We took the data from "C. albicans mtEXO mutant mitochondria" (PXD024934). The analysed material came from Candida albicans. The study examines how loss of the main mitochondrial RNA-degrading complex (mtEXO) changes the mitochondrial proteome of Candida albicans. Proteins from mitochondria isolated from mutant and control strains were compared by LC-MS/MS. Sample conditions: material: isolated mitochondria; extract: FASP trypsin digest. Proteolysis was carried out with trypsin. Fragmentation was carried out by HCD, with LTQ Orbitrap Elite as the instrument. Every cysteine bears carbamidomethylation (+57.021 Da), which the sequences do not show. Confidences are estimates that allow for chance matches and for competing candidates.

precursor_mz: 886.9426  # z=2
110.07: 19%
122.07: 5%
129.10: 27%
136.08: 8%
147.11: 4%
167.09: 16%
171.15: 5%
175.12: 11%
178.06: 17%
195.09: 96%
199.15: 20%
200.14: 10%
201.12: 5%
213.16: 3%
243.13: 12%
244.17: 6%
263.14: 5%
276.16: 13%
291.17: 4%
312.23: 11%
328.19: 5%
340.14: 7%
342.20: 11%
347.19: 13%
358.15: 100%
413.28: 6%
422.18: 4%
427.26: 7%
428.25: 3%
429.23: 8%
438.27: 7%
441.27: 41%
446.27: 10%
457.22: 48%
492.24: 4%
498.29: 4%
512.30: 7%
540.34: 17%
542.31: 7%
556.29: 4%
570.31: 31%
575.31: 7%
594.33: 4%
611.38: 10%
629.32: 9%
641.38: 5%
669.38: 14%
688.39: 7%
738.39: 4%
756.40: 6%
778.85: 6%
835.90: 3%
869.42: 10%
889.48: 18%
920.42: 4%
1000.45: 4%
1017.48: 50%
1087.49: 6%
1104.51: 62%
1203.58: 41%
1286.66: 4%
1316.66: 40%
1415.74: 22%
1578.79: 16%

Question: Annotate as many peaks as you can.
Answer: y1 at 175.12, y4 at 492.24, y8 at 920.42, y9 at 1017.48, y10 at 1104.51, y11 at 1203.58, y12 at 1316.66, y13 at 1415.74, y14 at 1578.79, b2 at 195.09, b3 at 358.15, b4 at 457.22, b5 at 570.31, b6 at 669.38, b7 at 756.40, y9-NH3 at 1000.45, y10-NH3 at 1087.49, b3-H2O at 340.14, b7-H2O at 738.39, a2 at 167.09, a4 at 429.23, a5 at 542.31, a6 at 641.38, internal VL at 213.16, internal YV at 263.14, internal VLV at 312.23, immonium H at 110.07, immonium Y at 136.08

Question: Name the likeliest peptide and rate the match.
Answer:
- GHYVLVSPGYAHTSER	confident, 99%

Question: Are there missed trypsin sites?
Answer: None present.

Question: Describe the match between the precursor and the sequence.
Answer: That is an error of +3.6 ppm, since the calculated m/z is 886.9394.